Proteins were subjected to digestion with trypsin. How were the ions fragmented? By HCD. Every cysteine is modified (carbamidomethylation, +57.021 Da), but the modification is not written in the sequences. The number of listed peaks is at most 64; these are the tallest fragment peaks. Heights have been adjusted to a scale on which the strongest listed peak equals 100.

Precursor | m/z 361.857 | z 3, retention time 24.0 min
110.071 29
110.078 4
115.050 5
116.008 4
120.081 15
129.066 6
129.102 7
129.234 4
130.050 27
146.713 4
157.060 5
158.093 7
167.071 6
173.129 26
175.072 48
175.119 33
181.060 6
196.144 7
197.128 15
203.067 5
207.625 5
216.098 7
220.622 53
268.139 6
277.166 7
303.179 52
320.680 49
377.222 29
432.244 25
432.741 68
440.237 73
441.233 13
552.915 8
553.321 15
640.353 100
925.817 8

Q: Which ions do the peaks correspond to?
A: 175.12: y1 +R; 303.18: y2 +Q; 440.24: y3 +H; 220.62: y3²⁺; 553.32: y4 +L; 277.17: y4²⁺; 640.35: y5 +S; 320.68: y5²⁺; 377.22: y6²⁺ +L; 203.07: b2 +DS; 158.09: y1-NH3; 432.24: y7-H2O²⁺; 432.74: y7-NH3²⁺; 175.07: a2; 216.10: int. SQ; 110.07: immonium H

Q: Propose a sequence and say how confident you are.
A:
1) DSQLSLHQR: 99%

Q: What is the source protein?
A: Zinc finger protein 420 (ZNF420, Q8TAQ5), residues 179 to 187.